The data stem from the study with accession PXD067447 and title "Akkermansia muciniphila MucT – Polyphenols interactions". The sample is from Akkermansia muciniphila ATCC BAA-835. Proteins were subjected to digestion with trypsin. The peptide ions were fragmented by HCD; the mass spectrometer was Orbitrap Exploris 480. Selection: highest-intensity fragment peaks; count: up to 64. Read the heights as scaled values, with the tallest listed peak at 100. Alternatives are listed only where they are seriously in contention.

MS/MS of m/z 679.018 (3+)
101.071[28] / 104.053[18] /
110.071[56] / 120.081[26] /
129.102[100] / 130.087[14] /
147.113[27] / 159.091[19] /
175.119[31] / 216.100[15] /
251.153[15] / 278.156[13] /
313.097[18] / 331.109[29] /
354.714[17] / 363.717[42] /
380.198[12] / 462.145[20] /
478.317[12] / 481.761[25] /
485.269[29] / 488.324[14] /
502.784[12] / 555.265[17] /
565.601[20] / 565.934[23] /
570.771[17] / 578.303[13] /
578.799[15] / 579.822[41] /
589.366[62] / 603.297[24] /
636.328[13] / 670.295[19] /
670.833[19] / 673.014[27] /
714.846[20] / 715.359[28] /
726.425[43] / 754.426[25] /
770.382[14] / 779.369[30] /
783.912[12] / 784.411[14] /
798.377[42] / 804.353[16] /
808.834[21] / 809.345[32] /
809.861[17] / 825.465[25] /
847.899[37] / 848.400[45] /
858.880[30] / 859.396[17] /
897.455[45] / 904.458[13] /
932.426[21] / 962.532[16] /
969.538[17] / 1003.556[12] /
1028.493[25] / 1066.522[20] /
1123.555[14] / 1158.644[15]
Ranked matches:
  KVIHEGTDADGWHTLTVR: 99%
Modified residues: none
Share of listed intensity explained: 42%
Bond coverage: 11 of 17
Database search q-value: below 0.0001
From protein: ABC transporter related (Amuc_0003, B2UL61)
Organism: Akkermansia muciniphila
Observed mass: 2034.032 Da
Order not fixed by the main ion series: K1-V2, G6-D8, A9-D10, L15-V17
Peak identities: 110.071 [H immonium]; 159.091 [W immonium]; 175.119 [y1+]; 354.714 [y6-H2O++]; 363.717 [y6++]; 380.198 [IHE internal]; 478.317 [b4+]; 485.269 [y8++]; 488.324 [y4+]; 565.601 [y15+++]; 565.934 [y15+++ 13C]; 578.303 [y10++]; 589.366 [y5+]; 603.297 [y16+++]; 673.014 [precursor-H2O+++]; 714.846 [y13++]; 726.425 [y6+]; 770.382 [y14-H2O++]; 779.369 [y14++]; 847.899 [y15++]; 848.400 [y15++ 13C]; 904.458 [y16++]; 969.538 [y8+]; 1066.522 [b10+]; 1123.555 [b11+]